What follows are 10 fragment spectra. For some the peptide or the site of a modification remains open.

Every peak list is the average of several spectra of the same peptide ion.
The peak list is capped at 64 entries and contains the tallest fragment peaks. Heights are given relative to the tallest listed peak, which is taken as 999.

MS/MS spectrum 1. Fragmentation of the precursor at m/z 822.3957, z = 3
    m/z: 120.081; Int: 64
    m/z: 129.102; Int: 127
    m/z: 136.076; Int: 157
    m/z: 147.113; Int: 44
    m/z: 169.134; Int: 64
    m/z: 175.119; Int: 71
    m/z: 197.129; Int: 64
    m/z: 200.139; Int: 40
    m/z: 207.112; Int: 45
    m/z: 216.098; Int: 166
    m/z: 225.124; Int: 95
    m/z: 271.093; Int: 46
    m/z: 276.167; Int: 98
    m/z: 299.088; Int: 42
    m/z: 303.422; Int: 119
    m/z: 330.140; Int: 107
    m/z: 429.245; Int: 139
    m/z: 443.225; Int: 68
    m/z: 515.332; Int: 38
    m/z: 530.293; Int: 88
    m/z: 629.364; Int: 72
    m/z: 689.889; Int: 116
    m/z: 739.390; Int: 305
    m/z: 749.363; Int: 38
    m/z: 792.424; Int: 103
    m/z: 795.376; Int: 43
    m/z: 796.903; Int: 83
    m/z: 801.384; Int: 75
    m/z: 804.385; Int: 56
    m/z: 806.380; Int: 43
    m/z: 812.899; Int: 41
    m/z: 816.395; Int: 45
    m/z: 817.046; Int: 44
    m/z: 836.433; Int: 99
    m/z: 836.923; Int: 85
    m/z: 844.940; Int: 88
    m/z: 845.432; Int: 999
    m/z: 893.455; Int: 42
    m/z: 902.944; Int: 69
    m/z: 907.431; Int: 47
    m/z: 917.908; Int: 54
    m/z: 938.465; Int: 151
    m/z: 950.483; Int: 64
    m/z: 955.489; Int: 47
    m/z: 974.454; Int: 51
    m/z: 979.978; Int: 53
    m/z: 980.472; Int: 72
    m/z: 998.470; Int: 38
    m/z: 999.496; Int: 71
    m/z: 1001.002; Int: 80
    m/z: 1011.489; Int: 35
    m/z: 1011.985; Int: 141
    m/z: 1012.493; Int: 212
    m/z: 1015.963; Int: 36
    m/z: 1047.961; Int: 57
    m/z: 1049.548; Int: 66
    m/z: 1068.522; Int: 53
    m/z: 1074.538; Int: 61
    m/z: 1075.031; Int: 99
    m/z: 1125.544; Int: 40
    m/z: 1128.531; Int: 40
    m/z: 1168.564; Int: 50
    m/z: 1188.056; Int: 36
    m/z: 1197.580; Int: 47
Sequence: TNNLM(ox)ADPN(deam)GSLFSVEGGEIRAR
Posterior probability: 90%
Modifications: oxidation on M5 and deamidation on N9; Elemental formula: C102H165N31O38S; Backbone bonds with an ion: 9 of 22
Peaks accounted for:
Imm-F: 120.08
y1: 175.12
b2: 216.10
b3: 330.14
b4: 443.23
y14(2+): 739.39
y15(2+): 796.90
precursor-H2O(3+): 816.40
y16-H2O(2+): 836.43
y16-NH3(2+): 836.92
y16(2+): 845.43
y17(2+): 902.94
y18(2+): 938.47
y19-CH4SO(2+): 979.98
y19-CH4SO(2+) iso1: 980.47
y19(2+): 1011.99
y19(2+) iso1: 1012.49
y20(2+): 1068.52
y21(2+): 1125.54

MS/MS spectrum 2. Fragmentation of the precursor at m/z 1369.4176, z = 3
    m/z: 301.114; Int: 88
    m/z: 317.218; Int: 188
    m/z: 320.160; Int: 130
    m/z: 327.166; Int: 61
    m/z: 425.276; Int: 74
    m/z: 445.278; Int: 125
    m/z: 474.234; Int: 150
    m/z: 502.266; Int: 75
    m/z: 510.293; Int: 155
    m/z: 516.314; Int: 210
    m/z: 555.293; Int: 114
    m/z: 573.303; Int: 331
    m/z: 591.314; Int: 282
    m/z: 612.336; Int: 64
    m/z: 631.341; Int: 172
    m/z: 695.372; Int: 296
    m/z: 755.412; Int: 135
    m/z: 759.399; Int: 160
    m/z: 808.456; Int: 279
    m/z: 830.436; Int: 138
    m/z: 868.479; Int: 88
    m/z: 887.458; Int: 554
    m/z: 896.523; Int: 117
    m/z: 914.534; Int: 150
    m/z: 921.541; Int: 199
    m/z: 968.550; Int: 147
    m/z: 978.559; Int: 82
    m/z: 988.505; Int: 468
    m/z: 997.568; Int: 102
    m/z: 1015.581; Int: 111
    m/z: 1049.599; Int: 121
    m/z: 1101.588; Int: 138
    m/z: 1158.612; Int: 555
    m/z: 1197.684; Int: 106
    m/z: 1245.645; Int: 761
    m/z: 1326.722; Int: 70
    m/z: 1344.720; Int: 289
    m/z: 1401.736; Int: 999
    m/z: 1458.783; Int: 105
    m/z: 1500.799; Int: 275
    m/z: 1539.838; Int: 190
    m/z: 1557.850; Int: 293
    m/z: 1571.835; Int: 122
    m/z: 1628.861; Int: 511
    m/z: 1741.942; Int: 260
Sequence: TAFVTAPLLTSLEGGVPVVVDGQIIGAVGVSGLTGAQDAQVAK
Posterior probability: 99%
Modifications: none; Elemental formula: C183H305N47O59; Backbone bonds with an ion: 21 of 42; Protein: Protein GlcG (glcG, P0AEQ1)
Peaks accounted for:
DGQ internal: 301.11
y3: 317.22
b3: 320.16
PLLT internal: 425.28
y4: 445.28
b5-H2O: 502.27
PVVVD internal: 510.29
y5: 516.31
b6-H2O: 573.30
b6: 591.31
y6: 631.34
y7: 759.40
y8: 830.44
y9: 887.46
b9-H2O: 896.52
b9: 914.53
y10: 988.51
b10-H2O: 997.57
b10: 1015.58
y11: 1101.59
y12: 1158.61
b12-H2O: 1197.68
y13: 1245.65
b13-H2O: 1326.72
b15: 1458.78
y16: 1500.80
b16-H2O: 1539.84
b16: 1557.85
y17: 1571.84
y18: 1628.86
y19: 1741.94

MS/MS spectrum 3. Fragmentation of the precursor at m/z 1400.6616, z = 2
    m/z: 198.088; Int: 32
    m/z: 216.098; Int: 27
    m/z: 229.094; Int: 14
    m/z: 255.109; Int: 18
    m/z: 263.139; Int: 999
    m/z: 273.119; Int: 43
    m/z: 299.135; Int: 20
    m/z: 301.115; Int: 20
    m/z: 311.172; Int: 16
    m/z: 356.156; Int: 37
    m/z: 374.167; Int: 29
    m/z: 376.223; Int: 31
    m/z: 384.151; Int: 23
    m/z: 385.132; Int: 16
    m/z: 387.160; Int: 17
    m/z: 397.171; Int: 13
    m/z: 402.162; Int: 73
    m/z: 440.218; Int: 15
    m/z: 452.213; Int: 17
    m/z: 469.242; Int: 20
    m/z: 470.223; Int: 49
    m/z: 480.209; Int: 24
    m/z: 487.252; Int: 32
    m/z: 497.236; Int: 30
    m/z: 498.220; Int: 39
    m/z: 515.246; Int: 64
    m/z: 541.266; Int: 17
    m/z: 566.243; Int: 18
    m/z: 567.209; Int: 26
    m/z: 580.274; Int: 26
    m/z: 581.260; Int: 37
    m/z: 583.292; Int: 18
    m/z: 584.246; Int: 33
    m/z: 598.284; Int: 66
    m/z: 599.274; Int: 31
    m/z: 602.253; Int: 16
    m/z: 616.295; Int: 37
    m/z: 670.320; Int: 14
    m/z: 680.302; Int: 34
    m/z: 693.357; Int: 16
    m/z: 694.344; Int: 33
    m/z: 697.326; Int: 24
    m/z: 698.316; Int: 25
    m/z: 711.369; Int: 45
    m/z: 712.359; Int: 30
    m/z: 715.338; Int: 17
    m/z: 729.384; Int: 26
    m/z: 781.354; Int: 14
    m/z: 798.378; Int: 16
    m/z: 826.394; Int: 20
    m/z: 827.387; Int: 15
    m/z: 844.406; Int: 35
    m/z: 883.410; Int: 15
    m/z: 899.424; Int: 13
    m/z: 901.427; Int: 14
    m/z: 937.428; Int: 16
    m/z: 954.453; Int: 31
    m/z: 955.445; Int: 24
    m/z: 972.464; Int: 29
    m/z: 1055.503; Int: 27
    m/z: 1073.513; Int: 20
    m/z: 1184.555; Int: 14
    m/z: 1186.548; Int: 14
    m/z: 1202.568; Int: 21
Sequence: TGNELTLDGATFSAETTLNN(deam)GTNTIPF
Posterior probability: 55%
Other candidates: TGNELTLDGATFSAETTLNNGTN(deam)TIPF (25%); TGNELTLDGATFSAETTLN(deam)NGTNTIPF (10%)
The site of the modification is ambiguous.
Peaks accounted for under the best match:
TN-H2O internal: 198.09
TN internal: 216.10
b3-H2O: 255.11
y2: 263.14
b3: 273.12
GNE internal: 301.12
a4: 374.17
y3: 376.22
b4-H2O: 384.15
b4-NH3: 385.13
b4: 402.16
a5: 487.25
b5-H2O: 497.24
b5-NH3: 498.22
b5: 515.25
b6-H2O: 598.28
b6: 616.30
b7-H2O: 711.37
b7-NH3: 712.36
b7: 729.38
b8-H2O: 826.39
b8-NH3: 827.39
b8: 844.41
b9-H2O: 883.41
b9: 901.43
b10-H2O: 954.45
b10-NH3: 955.45
b10: 972.46
b11-H2O: 1055.50
b11: 1073.51
b12-H2O: 1202.57

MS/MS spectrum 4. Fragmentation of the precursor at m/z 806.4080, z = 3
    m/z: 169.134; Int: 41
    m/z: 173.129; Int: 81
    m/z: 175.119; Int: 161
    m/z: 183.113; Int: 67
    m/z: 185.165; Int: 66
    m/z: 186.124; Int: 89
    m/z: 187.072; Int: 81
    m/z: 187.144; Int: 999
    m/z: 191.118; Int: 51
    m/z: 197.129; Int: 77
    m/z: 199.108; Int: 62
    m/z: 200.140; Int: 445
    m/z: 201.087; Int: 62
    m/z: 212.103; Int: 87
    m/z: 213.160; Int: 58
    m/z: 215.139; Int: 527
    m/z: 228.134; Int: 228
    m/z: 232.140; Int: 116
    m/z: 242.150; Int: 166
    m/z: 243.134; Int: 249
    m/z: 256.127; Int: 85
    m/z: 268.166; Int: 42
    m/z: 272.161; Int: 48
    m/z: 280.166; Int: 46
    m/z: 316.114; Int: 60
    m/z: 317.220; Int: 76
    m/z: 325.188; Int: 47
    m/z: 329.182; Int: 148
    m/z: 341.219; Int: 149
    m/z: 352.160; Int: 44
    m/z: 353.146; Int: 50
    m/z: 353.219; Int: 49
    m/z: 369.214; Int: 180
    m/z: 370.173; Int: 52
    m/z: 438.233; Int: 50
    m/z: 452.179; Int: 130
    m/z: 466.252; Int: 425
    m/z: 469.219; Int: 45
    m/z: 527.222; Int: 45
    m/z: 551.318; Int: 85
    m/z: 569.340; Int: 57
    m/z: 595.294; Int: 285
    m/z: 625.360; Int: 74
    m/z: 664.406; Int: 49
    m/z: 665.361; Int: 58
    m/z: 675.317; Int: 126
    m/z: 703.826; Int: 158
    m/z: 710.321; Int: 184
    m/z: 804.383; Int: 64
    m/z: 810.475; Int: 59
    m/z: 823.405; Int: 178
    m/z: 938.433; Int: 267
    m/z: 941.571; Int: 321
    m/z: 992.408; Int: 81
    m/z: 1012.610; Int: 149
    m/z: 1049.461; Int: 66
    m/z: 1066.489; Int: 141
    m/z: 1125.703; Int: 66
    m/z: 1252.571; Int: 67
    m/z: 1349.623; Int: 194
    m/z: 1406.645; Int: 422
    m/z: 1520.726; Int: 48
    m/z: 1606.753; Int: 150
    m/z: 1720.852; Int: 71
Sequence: TIN(deam)PTGIISIGPWQDLDEPHGR
Posterior probability: 99%
Modifications: deamidation on N3; Elemental formula: C107H165N29O35; Backbone bonds with an ion: 13 of 21; Protein: Glutathionyl-hydroquinone reductase YqjG (yqjG, P42620)
Peaks accounted for:
y1: 175.12
a2: 187.14
b2-H2O: 197.13
PT internal: 199.11
b2: 215.14
y2: 232.14
PTG internal: 256.13
IGP internal: 268.17
TGI internal: 272.16
PTGI internal: 369.21
y4: 466.25
GPWQ internal: 469.22
PWQD internal: 527.22
y5: 595.29
y11(2+): 675.32
y12(2+): 703.83
y6: 710.32
y7: 823.41
y8: 938.43
y9-NH3: 1049.46
y9: 1066.49
y10: 1252.57
y11: 1349.62
y12: 1406.65
y14: 1606.75

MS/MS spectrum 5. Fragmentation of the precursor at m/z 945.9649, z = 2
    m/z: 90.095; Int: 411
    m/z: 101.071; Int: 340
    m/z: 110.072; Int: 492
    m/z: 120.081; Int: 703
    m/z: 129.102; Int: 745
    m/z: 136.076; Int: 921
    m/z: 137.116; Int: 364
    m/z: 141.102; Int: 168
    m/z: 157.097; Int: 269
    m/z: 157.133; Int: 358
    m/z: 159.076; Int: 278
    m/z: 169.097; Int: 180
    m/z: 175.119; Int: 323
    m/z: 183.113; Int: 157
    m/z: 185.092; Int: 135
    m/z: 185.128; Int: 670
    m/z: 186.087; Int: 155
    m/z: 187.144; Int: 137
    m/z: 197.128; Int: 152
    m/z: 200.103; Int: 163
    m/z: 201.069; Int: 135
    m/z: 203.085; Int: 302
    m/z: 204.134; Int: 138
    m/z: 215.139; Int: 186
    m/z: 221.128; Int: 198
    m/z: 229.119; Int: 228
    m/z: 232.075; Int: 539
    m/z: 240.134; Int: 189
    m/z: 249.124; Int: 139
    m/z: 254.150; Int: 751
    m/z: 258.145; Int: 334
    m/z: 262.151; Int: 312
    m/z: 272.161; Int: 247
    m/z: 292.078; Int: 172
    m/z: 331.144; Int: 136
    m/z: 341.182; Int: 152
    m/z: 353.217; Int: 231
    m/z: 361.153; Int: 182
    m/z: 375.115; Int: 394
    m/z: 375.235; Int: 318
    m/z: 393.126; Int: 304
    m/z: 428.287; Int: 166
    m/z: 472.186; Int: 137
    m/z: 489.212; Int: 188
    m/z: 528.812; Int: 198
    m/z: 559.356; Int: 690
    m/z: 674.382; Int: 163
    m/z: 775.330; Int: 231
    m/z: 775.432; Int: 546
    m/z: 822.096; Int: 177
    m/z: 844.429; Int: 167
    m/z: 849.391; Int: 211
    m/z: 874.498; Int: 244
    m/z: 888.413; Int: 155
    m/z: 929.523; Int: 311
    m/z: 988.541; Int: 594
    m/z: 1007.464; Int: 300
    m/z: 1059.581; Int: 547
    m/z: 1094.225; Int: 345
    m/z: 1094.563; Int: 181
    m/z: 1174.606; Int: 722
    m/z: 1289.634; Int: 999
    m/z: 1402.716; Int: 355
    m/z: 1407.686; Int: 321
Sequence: TGVCQLDN(deam)ANVTDAILSR
Posterior probability: 99%
Modifications: deamidation on N8; Elemental formula: C77H131N23O30S; Backbone bonds with an ion: 15 of 17; Protein: Phytase AppA (appA, P07102)
Peaks accounted for:
Imm-Q: 101.07
b2: 159.08
y1: 175.12
b3-H2O: 240.13
b3: 258.15
y2: 262.15
VCQ internal: 331.14
b4: 361.15
y3: 375.24
b5-NH3: 472.19
b5: 489.21
y5: 559.36
y6: 674.38
y7: 775.43
y8: 874.50
y9: 988.54
y10: 1059.58
y11: 1174.61
y12: 1289.63
y13: 1402.72

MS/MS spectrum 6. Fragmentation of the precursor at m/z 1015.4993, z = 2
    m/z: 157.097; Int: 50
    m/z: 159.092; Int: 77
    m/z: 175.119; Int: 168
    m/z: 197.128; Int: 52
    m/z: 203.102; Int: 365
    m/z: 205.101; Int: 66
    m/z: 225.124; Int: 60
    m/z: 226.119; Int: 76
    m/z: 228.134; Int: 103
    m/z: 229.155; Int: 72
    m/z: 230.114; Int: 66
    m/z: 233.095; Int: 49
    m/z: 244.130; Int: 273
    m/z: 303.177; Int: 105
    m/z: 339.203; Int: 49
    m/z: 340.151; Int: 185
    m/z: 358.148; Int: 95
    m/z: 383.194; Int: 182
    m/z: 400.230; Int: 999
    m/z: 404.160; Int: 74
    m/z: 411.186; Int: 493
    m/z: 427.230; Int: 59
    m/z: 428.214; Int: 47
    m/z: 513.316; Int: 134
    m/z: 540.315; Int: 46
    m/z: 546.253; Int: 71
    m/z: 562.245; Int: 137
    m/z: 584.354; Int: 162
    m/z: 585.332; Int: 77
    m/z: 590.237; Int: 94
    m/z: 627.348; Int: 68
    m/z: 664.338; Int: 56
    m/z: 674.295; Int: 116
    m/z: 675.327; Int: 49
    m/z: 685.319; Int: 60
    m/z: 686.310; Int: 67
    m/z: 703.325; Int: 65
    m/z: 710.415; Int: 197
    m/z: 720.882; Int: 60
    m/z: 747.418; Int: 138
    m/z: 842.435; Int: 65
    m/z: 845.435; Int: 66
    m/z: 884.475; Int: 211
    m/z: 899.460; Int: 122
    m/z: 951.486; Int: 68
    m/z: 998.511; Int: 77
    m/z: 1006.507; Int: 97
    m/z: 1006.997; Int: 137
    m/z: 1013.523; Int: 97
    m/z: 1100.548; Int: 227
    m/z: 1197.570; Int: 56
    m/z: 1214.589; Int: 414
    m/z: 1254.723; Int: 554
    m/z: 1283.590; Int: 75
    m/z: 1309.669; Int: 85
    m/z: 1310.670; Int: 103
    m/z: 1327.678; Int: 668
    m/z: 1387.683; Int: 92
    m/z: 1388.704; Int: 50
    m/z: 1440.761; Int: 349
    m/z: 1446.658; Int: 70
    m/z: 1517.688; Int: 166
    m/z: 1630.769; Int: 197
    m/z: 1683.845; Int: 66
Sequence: TMNGWILNSEHYAIPQR
Posterior probability: 99%
Modifications: none; Elemental formula: C90H136N26O26S; Backbone bonds with an ion: 15 of 16
Peaks accounted for:
Imm-W: 159.09
y1: 175.12
a2: 205.10
PQ internal: 226.12
LN internal: 228.13
b2: 233.10
y2: 303.18
IPQ internal: 339.20
NGW internal: 358.15
y3: 400.23
b4: 404.16
y4: 513.32
a5: 562.25
y5: 584.35
b5: 590.24
y11(2+): 664.34
a6: 675.33
b6-H2O: 685.32
b6: 703.33
y12(2+): 720.88
y6: 747.42
y14(2+): 842.44
y7: 884.48
y15(2+): 899.46
precursor-H2O(2+): 1006.51
precursor-NH3(2+): 1007.00
y8: 1013.52
y9: 1100.55
y10-NH3: 1197.57
y10: 1214.59
b11: 1283.59
y11-H2O: 1309.67
y11-NH3: 1310.67
y11: 1327.68
y12: 1440.76
b12: 1446.66
b13: 1517.69
b14: 1630.77
y14: 1683.85

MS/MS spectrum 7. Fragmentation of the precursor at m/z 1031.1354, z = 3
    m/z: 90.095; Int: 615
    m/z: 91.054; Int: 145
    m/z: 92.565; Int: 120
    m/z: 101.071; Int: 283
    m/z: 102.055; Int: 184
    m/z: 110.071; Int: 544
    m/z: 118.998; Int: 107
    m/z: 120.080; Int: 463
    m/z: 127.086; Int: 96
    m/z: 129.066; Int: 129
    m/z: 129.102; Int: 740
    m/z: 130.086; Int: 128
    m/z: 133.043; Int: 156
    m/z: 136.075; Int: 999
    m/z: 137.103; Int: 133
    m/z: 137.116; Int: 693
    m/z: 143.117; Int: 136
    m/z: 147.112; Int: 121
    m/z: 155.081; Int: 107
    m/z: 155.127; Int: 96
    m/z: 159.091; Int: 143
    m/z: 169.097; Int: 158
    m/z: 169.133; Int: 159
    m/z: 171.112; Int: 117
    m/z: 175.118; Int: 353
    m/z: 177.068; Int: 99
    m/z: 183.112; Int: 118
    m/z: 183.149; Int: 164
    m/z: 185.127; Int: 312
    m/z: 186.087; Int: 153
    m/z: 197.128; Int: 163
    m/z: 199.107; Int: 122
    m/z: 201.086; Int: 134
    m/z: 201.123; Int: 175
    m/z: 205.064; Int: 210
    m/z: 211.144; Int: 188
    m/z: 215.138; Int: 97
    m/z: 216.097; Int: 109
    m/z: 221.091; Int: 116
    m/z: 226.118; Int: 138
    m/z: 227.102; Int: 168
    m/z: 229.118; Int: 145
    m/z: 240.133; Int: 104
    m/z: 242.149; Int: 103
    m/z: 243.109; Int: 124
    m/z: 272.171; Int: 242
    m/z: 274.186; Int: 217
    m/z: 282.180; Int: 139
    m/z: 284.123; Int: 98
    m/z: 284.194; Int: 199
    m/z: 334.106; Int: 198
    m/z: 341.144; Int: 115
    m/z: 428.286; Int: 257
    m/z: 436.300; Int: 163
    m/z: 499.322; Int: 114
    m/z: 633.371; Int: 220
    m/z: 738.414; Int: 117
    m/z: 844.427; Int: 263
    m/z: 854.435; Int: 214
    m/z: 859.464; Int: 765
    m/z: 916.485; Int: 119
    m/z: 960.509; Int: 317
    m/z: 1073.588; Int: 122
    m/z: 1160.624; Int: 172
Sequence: TCEVAC(cam)VVSHQENQDC(cam)ASLTPETFLPR
Posterior probability: 90%
Modifications: carbamidomethylation on C6 and carbamidomethylation on C16; Elemental formula: C128H203N37O46S3; Backbone bonds with an ion: 9 of 26; Protein: Electron transport protein HydN (hydN, P0AAK4)
Peaks accounted for:
Imm-Q: 101.07
Imm-E: 102.06
Imm-H: 110.07
Imm-F: 120.08
Imm-C(cam): 133.04
y1: 175.12
a2: 177.07
b2: 205.06
y2: 272.17
b3: 334.11
y5: 633.37
y7: 859.46
y8: 960.51
y9: 1073.59
y10: 1160.62

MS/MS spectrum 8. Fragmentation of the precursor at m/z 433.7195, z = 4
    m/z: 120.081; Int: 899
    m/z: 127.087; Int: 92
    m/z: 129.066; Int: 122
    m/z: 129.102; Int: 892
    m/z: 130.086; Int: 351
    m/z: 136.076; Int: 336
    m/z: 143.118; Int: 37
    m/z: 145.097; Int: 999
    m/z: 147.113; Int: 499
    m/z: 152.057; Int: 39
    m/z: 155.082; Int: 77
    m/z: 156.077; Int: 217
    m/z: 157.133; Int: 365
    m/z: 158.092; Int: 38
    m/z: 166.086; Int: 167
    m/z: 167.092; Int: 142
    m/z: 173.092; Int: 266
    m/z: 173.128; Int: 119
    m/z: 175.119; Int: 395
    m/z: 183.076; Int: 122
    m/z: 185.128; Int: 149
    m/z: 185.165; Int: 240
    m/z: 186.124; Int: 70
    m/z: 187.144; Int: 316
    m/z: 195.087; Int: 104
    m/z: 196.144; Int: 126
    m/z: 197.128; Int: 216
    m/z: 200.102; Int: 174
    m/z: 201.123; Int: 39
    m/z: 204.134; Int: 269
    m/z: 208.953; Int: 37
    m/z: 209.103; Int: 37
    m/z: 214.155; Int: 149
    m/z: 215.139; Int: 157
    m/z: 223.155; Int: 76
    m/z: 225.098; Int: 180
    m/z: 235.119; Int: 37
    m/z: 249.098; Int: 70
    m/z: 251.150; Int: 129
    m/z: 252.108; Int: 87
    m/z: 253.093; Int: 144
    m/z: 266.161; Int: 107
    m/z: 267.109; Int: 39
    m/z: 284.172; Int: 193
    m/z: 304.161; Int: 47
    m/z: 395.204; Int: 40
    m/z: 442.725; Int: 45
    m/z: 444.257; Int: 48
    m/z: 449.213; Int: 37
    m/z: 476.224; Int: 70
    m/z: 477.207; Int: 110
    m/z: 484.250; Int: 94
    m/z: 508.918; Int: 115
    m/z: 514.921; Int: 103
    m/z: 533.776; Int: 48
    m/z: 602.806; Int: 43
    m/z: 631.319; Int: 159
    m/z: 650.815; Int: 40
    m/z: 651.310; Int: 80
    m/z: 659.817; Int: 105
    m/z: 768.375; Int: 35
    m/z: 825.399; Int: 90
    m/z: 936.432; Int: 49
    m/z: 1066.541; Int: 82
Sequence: TAQIN(deam)HLQGHFAEHK
Posterior probability: 99%
Modifications: deamidation on N5; Elemental formula: C76H114N24O23; Backbone bonds with an ion: 9 of 14; Protein: Small ribosomal subunit protein uS15 (rpsO, P0ADZ4)
Peaks accounted for:
Imm-F: 120.08
y1-H2O: 129.10
y1-NH3: 130.09
a2: 145.10
y1: 147.11
b2-H2O: 155.08
b2: 173.09
y2-H2O: 266.16
y2: 284.17
y3-H2O: 395.20
y4: 484.25
y9(2+): 533.78
y5: 631.32
y11-H2O(2+): 650.82
y11(2+): 659.82
y6: 768.38
y7: 825.40
y8-NH3: 936.43
y9: 1066.54

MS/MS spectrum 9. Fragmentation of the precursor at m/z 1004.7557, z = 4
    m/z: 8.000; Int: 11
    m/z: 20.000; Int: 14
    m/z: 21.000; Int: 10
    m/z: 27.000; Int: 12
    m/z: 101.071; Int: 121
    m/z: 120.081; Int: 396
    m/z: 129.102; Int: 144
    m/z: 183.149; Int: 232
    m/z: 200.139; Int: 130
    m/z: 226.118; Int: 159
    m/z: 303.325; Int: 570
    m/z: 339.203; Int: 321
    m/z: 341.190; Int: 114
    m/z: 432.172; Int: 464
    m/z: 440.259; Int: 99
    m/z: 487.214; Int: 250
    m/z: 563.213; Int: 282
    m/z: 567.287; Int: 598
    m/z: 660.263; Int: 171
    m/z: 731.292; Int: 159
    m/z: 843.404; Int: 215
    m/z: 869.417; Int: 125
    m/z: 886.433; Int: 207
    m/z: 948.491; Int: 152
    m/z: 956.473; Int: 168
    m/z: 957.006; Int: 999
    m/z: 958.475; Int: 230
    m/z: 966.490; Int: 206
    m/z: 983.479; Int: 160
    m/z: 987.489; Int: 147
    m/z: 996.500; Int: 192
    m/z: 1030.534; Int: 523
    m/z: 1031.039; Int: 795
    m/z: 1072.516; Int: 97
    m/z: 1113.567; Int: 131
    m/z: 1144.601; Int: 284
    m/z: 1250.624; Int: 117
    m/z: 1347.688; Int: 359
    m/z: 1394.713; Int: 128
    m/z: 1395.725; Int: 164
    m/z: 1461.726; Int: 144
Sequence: TTNDMPIIDPQGFDALNLFPLQINPHFTNALPEGHK
Posterior probability: 90%
Modifications: none; Elemental formula: C182H275N47O54S; Backbone bonds with an ion: 14 of 35
Peaks accounted for:
Imm-Q: 101.07
Imm-F: 120.08
y1-H2O: 129.10
PQ internal: 226.12
PLQ internal: 339.20
y3: 341.19
b4: 432.17
b5: 563.21
y5: 567.29
b6: 660.26
b8-NH3: 869.42
b8: 886.43
y9-H2O: 948.49
y17(2+): 957.01
y9: 966.49
y18(2+): 1030.53
y18(2+) iso1: 1031.04
y10: 1113.57
y11: 1250.62
y12: 1347.69
y25(2+): 1395.73
y13: 1461.73

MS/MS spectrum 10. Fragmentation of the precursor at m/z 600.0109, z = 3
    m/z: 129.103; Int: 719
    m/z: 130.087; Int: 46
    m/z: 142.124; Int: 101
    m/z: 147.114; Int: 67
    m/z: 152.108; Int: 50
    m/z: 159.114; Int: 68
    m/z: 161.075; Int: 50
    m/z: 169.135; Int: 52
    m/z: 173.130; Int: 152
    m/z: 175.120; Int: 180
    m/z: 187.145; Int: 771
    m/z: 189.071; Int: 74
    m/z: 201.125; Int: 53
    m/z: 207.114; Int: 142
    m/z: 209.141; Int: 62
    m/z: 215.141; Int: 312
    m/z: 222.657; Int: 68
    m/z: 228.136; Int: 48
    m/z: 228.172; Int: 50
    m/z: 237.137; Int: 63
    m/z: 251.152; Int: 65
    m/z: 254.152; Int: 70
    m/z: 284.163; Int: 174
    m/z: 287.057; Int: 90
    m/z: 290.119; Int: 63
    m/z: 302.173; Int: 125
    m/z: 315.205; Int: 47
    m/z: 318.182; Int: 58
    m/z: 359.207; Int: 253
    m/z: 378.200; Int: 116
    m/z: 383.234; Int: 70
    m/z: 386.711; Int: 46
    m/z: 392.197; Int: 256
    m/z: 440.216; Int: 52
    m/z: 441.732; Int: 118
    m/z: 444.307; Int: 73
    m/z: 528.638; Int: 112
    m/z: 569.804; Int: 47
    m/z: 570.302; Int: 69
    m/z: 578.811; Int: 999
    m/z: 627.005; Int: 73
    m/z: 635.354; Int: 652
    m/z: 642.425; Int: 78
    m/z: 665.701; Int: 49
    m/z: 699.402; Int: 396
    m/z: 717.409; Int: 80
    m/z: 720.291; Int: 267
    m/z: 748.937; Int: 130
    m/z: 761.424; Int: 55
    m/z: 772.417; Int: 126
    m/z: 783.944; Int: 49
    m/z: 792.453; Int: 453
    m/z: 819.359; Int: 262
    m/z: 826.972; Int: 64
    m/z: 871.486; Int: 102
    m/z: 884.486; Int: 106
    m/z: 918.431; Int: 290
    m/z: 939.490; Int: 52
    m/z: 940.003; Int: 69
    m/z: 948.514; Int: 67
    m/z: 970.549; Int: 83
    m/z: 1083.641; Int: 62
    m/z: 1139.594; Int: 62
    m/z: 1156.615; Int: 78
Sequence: TLSVKIPAGVDTGDRIR
Posterior probability: 99%
Modifications: none; Elemental formula: C77H136N24O25; Backbone bonds with an ion: 8 of 16; Protein: Chaperone protein DnaJ (dnaJ, P08622)
Peaks accounted for:
LS-CO internal: 173.13
y1: 175.12
a2: 187.15
LS internal: 201.13
b2: 215.14
y3(2+): 222.66
AGV internal: 228.14
VK internal: 228.17
b3-H2O: 284.16
b3: 302.17
SVK internal: 315.21
y6(2+): 359.21
b4-H2O: 383.23
PAGVD internal: 440.22
y3: 444.31
y15(3+): 528.64
y11-H2O(2+): 569.80
y11-NH3(2+): 570.30
y11(2+): 578.81
y12(2+): 635.35
b6: 642.43
y13(2+): 699.40
y6: 717.41
y14(2+): 748.94
y15-NH3(2+): 783.94
y15(2+): 792.45
y11-NH3: 1139.59
y11: 1156.62

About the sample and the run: Origin (species): Escherichia coli. Dissociation method: HCD.